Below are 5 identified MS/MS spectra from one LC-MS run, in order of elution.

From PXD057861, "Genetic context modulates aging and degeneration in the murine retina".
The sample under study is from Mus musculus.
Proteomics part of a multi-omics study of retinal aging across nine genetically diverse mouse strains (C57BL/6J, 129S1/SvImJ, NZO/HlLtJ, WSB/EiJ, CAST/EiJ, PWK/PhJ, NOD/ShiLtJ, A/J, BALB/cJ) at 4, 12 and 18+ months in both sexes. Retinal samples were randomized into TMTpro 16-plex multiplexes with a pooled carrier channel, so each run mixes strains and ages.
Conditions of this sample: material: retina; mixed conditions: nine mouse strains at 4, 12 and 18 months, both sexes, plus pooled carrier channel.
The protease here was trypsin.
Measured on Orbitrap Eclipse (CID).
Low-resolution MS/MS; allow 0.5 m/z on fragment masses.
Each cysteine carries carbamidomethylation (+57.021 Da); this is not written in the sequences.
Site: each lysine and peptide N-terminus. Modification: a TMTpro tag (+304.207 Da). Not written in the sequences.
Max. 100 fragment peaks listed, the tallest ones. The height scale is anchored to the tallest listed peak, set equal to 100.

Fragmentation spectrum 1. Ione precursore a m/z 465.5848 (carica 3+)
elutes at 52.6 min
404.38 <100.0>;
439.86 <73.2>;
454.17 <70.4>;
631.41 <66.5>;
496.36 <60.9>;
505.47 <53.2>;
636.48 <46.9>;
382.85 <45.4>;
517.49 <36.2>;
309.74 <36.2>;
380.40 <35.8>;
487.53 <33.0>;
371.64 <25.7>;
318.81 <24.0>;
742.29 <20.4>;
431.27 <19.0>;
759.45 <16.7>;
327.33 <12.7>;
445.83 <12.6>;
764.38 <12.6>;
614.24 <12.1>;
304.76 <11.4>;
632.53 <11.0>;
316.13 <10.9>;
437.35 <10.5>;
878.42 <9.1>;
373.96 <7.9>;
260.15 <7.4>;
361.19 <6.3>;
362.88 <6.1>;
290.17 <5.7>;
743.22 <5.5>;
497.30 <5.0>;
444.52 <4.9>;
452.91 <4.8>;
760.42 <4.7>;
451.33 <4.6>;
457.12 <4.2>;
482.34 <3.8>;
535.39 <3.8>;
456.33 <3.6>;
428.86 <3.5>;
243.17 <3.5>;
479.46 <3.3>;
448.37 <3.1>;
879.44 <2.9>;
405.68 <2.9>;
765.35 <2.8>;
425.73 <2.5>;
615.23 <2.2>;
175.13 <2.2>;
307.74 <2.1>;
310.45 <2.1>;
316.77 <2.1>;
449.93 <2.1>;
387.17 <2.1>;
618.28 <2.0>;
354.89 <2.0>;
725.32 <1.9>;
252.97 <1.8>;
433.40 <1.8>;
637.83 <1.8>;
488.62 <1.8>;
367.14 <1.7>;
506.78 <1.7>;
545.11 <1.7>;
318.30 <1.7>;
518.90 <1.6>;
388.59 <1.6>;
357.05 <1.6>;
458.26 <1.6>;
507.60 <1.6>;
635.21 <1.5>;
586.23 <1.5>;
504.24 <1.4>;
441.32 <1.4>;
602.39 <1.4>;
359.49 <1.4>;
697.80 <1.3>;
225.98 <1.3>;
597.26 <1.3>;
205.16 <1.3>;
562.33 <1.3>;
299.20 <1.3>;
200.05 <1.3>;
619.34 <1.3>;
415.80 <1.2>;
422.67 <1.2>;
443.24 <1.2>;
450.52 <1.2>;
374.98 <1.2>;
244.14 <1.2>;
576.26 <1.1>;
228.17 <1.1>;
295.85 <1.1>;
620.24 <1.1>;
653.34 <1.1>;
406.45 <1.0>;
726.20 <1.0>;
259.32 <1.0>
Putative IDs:
* VTMQNLNDR (confidence 0.99)
PTMs: only the fixed ones | Precursor mass error: +1.2 ppm | Matched intensity: 64%
Peak identities:
m/z 175.13: y1
m/z 290.17: y2
m/z 316.13: y5^2
m/z 318.81: b3^2
m/z 380.40: y6^2
m/z 382.85: b4^2
m/z 404.38: b1
m/z 439.86: b5^2
m/z 445.83: y7^2
m/z 487.53: b6-H2O^2 or y8-H2O^2
m/z 496.36: y8^2 or b6^2
m/z 505.47: b2
m/z 517.49: y4
m/z 631.41: y5
m/z 632.53: y5 M+1
m/z 636.48: b3
m/z 759.45: y6
m/z 760.42: y6 M+1
m/z 764.38: b4
m/z 765.35: b4 M+1
m/z 878.42: b5
m/z 879.44: b5 M+1

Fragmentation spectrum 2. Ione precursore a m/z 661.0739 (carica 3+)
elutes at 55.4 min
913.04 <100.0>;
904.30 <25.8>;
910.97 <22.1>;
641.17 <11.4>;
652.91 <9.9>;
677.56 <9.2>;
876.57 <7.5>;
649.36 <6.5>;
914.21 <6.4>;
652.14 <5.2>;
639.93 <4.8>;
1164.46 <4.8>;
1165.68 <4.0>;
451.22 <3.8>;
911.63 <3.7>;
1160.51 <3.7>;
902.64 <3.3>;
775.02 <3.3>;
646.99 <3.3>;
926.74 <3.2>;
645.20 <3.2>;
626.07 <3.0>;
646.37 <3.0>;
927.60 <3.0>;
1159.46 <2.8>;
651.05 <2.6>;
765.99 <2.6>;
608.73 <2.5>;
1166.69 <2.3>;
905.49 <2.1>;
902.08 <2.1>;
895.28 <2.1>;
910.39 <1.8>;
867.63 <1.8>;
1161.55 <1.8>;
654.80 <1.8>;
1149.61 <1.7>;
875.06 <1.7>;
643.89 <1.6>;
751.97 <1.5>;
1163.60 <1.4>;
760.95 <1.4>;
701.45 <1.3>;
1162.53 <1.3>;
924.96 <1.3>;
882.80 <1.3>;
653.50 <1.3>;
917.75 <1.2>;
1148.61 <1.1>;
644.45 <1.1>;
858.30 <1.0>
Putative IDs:
* RTDSLSSLRPIK (confidence 0.90)
PTMs: only the fixed ones | Precursor mass error: +1.1 ppm | Matched intensity: 12% | Protein match: Beta-crystallin B2 (Crybb2, P62696) | Location: 90-101
Peak identities:
m/z 451.22: y1
m/z 649.36: a3
m/z 652.91: y9^2
m/z 677.56: b3
m/z 765.99: b11^2
m/z 1164.46: b8

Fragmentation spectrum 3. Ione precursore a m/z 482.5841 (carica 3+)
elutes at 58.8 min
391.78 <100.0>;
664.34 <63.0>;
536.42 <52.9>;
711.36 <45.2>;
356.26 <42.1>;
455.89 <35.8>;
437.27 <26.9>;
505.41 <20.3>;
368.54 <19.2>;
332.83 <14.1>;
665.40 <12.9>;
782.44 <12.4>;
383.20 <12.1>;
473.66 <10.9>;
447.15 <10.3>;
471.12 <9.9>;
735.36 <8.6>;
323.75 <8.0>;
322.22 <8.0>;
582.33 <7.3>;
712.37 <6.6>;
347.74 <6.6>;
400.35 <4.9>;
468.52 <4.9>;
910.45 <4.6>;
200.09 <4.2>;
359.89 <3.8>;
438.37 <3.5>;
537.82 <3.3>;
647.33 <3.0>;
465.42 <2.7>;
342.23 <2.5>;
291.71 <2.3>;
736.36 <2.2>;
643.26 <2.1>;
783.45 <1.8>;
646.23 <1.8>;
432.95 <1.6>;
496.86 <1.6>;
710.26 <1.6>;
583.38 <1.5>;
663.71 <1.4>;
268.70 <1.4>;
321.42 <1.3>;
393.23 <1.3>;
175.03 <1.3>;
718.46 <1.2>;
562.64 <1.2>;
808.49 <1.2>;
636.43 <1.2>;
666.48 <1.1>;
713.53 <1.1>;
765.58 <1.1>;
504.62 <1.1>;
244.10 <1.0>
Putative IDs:
* YNEAQVDFR (confidence 0.99)
PTMs: only the fixed ones | Precursor mass error: +2.3 ppm | Matched intensity: 83% | Protein match: Syntaxin-3 (Stx3, Q64704) | Location: 134-142
Peak identities:
m/z 291.71: b2^2
m/z 322.22: y2
m/z 323.75: y5-H2O^2
m/z 332.83: y5^2
m/z 356.26: b3^2
m/z 368.54: y6^2
m/z 391.78: b4^2
m/z 437.27: y3
m/z 438.37: y3 M+1
m/z 455.89: b5^2
m/z 505.41: b6^2
m/z 536.42: y4
m/z 582.33: b2
m/z 583.38: b2 M+1
m/z 647.33: y5-NH3
m/z 664.34: y5
m/z 665.40: y5 M+1
m/z 711.36: b3
m/z 712.37: b3 M+1
m/z 735.36: y6
m/z 736.36: y6 M+1
m/z 782.44: b4
m/z 783.45: b4 M+1
m/z 910.45: b5

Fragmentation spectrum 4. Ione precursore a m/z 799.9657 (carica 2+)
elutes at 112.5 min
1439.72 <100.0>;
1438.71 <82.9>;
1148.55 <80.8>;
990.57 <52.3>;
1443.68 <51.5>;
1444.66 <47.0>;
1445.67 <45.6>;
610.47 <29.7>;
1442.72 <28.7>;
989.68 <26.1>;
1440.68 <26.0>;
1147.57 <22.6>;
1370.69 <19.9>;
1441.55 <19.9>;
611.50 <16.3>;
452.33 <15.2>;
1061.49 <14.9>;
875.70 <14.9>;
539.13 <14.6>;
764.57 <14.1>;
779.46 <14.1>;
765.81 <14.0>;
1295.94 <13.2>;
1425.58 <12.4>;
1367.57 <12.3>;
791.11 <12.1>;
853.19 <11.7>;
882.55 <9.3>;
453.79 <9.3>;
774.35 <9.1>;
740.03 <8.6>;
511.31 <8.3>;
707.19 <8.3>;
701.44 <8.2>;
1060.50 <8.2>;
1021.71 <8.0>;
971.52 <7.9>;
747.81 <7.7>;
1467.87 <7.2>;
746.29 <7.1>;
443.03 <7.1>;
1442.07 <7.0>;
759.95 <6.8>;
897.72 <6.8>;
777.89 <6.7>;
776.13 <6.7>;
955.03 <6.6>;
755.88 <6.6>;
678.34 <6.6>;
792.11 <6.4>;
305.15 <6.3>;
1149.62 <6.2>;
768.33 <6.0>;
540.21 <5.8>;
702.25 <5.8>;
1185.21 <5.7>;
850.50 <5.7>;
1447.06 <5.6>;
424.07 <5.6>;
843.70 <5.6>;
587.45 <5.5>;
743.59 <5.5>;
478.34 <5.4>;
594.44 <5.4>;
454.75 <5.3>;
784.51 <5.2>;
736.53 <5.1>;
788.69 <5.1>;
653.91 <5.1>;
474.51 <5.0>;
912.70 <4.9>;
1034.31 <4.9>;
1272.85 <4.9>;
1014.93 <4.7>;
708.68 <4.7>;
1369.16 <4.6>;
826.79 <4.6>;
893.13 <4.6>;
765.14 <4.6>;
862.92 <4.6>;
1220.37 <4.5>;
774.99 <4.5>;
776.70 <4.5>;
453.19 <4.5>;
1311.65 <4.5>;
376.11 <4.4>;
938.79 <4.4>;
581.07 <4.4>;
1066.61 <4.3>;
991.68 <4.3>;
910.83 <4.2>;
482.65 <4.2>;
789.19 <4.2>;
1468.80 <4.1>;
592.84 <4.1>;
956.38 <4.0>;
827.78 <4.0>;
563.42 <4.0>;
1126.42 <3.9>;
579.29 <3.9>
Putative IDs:
* FSAPSLLYGALR (confidence 0.90)
PTMs: only the fixed ones | Precursor mass error: +1.0 ppm | Matched intensity: 13% | Protein match: E1A-binding protein p400 (Ep400, Q8CHI8) | Location: 1080-1091
Peak identities:
m/z 452.33: b1
m/z 453.19: b1 M+1
m/z 511.31: a2
m/z 539.13: b2
m/z 540.21: b2 M+1
m/z 579.29: y5
m/z 610.47: b3
m/z 791.11: p-H2O^2
m/z 971.52: y9-H2O
m/z 989.68: y9
m/z 1060.50: y10
m/z 1147.57: y11
m/z 1311.65: b10

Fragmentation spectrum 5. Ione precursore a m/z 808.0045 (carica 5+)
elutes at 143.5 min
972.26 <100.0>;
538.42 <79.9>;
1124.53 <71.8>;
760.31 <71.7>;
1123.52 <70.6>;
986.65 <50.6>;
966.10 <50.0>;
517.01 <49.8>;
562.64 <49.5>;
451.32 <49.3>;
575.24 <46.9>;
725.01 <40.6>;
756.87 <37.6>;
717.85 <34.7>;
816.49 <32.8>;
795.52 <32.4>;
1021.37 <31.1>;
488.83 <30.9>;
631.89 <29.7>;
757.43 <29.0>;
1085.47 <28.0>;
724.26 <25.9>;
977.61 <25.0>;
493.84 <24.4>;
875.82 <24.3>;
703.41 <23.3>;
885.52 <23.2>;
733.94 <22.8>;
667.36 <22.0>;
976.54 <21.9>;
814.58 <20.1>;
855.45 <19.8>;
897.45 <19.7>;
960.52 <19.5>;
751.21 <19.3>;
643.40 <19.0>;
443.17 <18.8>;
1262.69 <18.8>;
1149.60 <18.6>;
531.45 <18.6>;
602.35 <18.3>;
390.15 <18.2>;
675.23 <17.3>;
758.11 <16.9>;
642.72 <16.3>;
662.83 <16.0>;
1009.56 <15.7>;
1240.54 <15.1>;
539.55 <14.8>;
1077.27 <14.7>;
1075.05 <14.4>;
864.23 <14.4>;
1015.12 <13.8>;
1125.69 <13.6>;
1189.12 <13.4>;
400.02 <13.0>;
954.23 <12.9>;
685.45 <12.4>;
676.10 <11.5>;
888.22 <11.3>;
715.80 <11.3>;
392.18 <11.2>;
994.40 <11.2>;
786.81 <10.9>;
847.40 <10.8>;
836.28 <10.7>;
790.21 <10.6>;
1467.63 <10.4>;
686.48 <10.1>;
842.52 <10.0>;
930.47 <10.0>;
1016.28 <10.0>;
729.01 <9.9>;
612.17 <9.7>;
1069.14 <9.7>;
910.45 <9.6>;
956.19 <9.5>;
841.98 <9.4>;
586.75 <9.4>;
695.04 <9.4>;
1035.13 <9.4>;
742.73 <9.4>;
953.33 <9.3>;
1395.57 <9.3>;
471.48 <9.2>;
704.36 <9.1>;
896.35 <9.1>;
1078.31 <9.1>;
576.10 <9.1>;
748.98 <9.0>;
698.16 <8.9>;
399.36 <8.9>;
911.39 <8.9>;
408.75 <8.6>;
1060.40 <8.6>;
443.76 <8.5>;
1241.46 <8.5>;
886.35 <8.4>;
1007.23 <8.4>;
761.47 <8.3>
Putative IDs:
* SPLTICFPEYPGSNTYEDAAAYIQTQFESK (confidence 0.99)
PTMs: only the fixed ones | Precursor mass error: +2.9 ppm | Matched intensity: 21% | Protein match: Guanine nucleotide-binding protein G(o) subunit alpha (Gnao1, P18872) | Location: 282-311
Peak identities:
m/z 392.18: b1
m/z 451.32: y1
m/z 538.42: y2
m/z 539.55: y2 M+1
m/z 602.35: b3
m/z 667.36: y3
m/z 685.45: b4-H2O
m/z 703.41: b4
m/z 704.36: b4 M+1
m/z 795.52: y11^2
m/z 814.58: y4
m/z 816.49: b5
m/z 976.54: b6
m/z 1123.52: b7
m/z 1262.69: y20^2